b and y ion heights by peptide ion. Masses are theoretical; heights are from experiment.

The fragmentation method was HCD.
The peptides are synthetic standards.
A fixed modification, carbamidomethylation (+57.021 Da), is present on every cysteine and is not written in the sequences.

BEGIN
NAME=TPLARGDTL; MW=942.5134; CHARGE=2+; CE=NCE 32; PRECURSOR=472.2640
n	Peak m/z	abundance	annotation
1	132.102	26	y1
2	199.108	15	b2
3	233.150	7	y2
4	312.192	3	b3
5	356.193	11	b7++
6	406.717	3	b8++
7	421.740	90	y8++
8	561.299	7	y5
9	596.352	8	b6
10	632.336	77	y6
11	711.378	17	b7
12	745.420	100	y7
13	812.426	7	b8
14	842.473	33	y8
END

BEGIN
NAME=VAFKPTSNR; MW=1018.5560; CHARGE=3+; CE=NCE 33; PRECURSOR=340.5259
n	Peak m/z	abundance	annotation
1	171.113	5	b2
2	175.119	15	y1
3	287.651	4	y5++
4	289.162	2	y2
5	351.698	4	y6++
6	376.194	4	y3
7	460.751	1	y8++
8	477.242	10	y4
9	574.294	100	y5
10	702.389	7	y6
END

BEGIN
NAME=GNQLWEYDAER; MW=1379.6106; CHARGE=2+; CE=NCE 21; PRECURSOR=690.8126
n	Peak m/z	abundance	annotation
1	172.072	5	b2
2	175.119	4	y1
3	300.130	39	b3
4	304.162	3	y2
5	375.199	5	y3
6	413.214	36	b4
7	484.709	2	y7++
8	490.226	10	y4
9	541.251	1	y8++
10	599.294	14	b5
11	605.280	15	y9++
12	653.289	25	y5
13	662.302	1	y10++
14	728.336	7	b6
15	782.332	47	y6
16	891.400	3	b7
17	968.411	100	y7
18	1006.427	1	b8
19	1077.464	1	b9
20	1081.495	28	y8
21	1206.506	1	b10
22	1209.553	2	y9
END

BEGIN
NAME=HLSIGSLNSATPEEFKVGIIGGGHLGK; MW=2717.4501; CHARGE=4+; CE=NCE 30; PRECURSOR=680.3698
n	Peak m/z	abundance	annotation
1	147.113	7	y1
2	204.134	7	y2
3	251.150	20	b2
4	313.174	1	y7++
5	317.218	3	y3
6	338.182	2	b3
7	354.706	3	b7++
8	369.716	2	y8++
9	411.727	6	b8++
10	451.266	3	b4
11	454.277	20	y4
12	455.243	23	b9++
13	508.288	8	b5
14	541.285	11	b11++
15	546.638	25	y16+++
16	580.321	9	y17+++
17	595.320	30	b6
18	623.323	3	b18+++
19	625.342	33	y7
20	641.885	3	y13++
21	706.406	10	y14++
22	708.404	21	b7
23	738.426	21	y8
24	770.928	8	y15++
25	794.432	3	y24+++
26	819.454	100	y16++
27	822.447	14	b8
28	869.978	28	y17++
29	905.497	9	y18++
30	908.531	24	y10
31	949.013	8	y19++
32	980.516	12	b10
33	1007.600	15	y11
34	1081.564	11	b11
END

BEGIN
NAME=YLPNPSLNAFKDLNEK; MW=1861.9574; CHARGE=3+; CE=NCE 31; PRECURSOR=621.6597
n	Peak m/z	abundance	annotation
1	147.113	3	y1
2	276.155	3	y2
3	277.155	9	b2
4	390.198	4	y3
5	447.240	1	y7++
6	482.759	2	y8++
7	503.282	7	y4
8	539.780	3	y9++
9	596.322	5	y10++
10	618.309	7	y5
11	639.838	8	y11++
12	688.364	100	y12++
13	745.386	17	y13++
14	746.404	8	y6
15	785.419	6	b7
16	793.912	28	y14++
17	794.412	20	b14++
18	893.473	7	y7
19	964.510	5	y8
20	1078.553	10	y9
21	1191.637	3	y10
22	1278.669	3	y11
23	1375.722	11	y12
END

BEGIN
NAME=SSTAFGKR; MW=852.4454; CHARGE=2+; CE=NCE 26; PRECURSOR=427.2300
n	Peak m/z	abundance	annotation
1	175.071	27	b2
2	175.119	20	y1
3	254.156	10	y4++
4	276.119	9	b3
5	289.674	13	y5++
6	303.214	2	y2
7	340.198	71	y6++
8	347.156	7	b4
9	360.235	42	y3
10	383.714	37	y7++
11	507.304	100	y4
12	578.341	89	y5
13	679.389	74	y6
14	766.421	5	y7
END

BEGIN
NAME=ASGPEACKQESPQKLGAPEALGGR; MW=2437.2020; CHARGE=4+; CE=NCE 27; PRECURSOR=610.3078
n	Peak m/z	abundance	annotation
1	159.076	21	b2
2	175.119	2	y1
3	201.627	10	y4++
4	216.098	2	b3
5	232.140	4	y2
6	237.145	5	y5++
7	289.162	62	y3
8	313.151	2	b4
9	350.193	100	y7++
10	385.711	3	y8++
11	401.182	1	b8++
12	402.246	38	y4
13	431.914	13	y13+++
14	442.193	6	b5
15	460.925	3	y14+++
16	465.211	4	b9++
17	470.764	1	y10++
18	473.283	47	y5
19	513.230	5	b6
20	529.732	8	b10++
21	534.812	6	y11++
22	546.625	1	y16+++
23	556.939	2	b16+++
24	573.248	13	b11++
25	580.618	2	b17+++
26	589.323	5	y17+++
27	598.841	3	y12++
28	602.326	21	y6
29	612.969	2	b18+++
30	621.775	1	b12++
31	642.667	13	y18+++
32	647.367	63	y13++
33	655.983	6	b19+++
34	666.346	19	y19+++
35	673.261	3	b7
36	679.662	4	b20+++
37	685.804	2	b13++
38	690.883	32	y14++
39	699.378	38	y7
40	709.360	11	y20+++
41	736.364	3	b22+++
42	741.711	32	y21+++
43	749.851	1	b14++
44	755.405	25	y15++
45	760.718	80	y22+++
46	770.416	4	y8
47	789.729	32	y23+++
48	801.356	3	b8
49	806.393	2	b15++
50	819.434	5	y16++
51	827.437	18	y9
52	834.904	8	b16++
53	870.423	27	b17++
54	929.415	2	b9
55	983.470	10	b19++
56	999.015	2	y19++
57	1018.989	10	b20++
58	1058.457	3	b10
59	1063.537	1	y20++
60	1068.616	2	y11
61	1145.489	5	b11
62	1370.600	1	b13
END

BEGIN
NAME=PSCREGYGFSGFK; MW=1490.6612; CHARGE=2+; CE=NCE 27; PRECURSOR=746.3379
n	Peak m/z	abundance	annotation
1	147.113	95	y1
2	294.181	64	y2
3	351.203	63	y3
4	438.235	70	y4
5	599.751	93	b11++
6	687.288	38	b6
7	850.351	48	b7
8	862.409	44	y8
9	1054.441	90	b9
10	1141.473	53	b10
11	1198.495	90	b11
12	1345.563	100	b12
END

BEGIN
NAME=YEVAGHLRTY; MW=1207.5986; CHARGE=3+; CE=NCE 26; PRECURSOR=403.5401
n	Peak m/z	abundance	annotation
1	182.081	3	y1
2	276.661	1	y4++
3	283.129	4	y2
4	293.113	33	b2
5	329.153	2	b6++
6	345.190	28	y5++
7	373.701	46	y6++
8	409.219	79	y7++
9	439.230	10	y3
10	458.754	100	y8++
11	463.746	1	b8++
12	514.270	53	b9++
13	520.240	1	b5
14	523.275	52	y9++
15	552.314	17	y4
16	657.299	1	b6
17	689.373	5	y5
18	746.394	16	y6
19	817.432	18	y7
20	916.500	1	y8
END

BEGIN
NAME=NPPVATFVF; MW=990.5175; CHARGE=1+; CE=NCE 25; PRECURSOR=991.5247
n	Peak m/z	abundance	annotation
1	166.086	1	y1
2	212.103	13	b2
3	265.155	2	y2
4	309.156	11	b3
5	408.224	38	b4
6	412.223	1	y3
7	479.261	42	b5
8	513.271	2	y4
9	580.309	30	b6
10	584.308	2	y5
11	727.377	44	b7
12	780.429	28	y7
13	826.446	100	b8
14	877.482	90	y8
END

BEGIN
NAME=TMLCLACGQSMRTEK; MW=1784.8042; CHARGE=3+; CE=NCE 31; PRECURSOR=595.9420
n	Peak m/z	abundance	annotation
1	147.113	11	y1
2	233.095	45	b2
3	276.155	1	y2
4	346.180	6	b3
5	376.192	1	y6++
6	377.203	3	y3
7	440.221	1	y7++
8	468.732	4	y8++
9	506.210	3	b4
10	533.304	4	y4
11	548.747	18	y9++
12	584.266	36	y10++
13	640.808	45	y11++
14	664.345	5	y5
15	720.823	82	y12++
16	751.377	12	y6
17	777.365	100	y13++
18	842.885	6	y14++
19	879.435	4	y7
20	936.457	17	y8
21	1096.487	19	y9
22	1167.525	18	y10
23	1280.609	8	y11
24	1440.639	1	y12
END

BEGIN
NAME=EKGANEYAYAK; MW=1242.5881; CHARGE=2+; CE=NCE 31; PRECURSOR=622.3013
n	Peak m/z	abundance	annotation
1	147.113	38	y1
2	218.150	26	y2
3	258.145	9	b2
4	315.166	4	b3
5	381.213	20	y3
6	386.203	4	b4
7	452.250	17	y4
8	500.246	3	b5
9	557.780	34	y10++
10	615.314	21	y5
11	629.289	6	b6
12	744.356	14	y6
13	858.399	23	y7
14	929.436	14	y8
15	986.458	100	y9
16	1026.453	6	b9
17	1097.490	6	b10
END